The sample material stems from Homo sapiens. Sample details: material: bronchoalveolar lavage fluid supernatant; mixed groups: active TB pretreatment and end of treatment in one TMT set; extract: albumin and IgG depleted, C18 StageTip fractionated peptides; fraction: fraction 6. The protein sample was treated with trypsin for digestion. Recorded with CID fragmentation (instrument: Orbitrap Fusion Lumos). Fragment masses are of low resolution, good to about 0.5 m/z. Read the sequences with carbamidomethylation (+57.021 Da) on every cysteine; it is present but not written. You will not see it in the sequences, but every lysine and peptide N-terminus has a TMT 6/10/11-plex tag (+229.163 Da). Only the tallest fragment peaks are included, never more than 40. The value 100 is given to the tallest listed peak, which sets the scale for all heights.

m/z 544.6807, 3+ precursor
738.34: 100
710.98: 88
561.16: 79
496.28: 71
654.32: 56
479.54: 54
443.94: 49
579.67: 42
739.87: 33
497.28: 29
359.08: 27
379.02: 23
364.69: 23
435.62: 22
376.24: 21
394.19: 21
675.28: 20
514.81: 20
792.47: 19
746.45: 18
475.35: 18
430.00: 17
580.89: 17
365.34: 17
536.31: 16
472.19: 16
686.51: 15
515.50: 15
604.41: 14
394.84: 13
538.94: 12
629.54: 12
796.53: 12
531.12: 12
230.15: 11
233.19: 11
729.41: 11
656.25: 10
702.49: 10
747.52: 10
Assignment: KEAVAAEVK
Probability: 99%
Mods: only the fixed ones | Calculated mass: 1631.0226 Da | Precursor mass error: -1.5 ppm | Explained intensity: 26% | Protein match: High mobility group nucleosome-binding domain-containing protein 5 (HMGN5, P82970) | Protein positions: 116-124 | Taxon: Homo sapiens | Order not fixed by the main ion series: K1-A3
Fragment annotation: 479.54 (b5++), 443.94 (b4++), 579.67 (b7++), 376.24 (y1), 394.19 (b3++), 675.28 (y4), 746.45 (y5), 475.35 (y2), 604.41 (y3), 538.94 (parent-H2O+++), 747.52 (y5 iso1)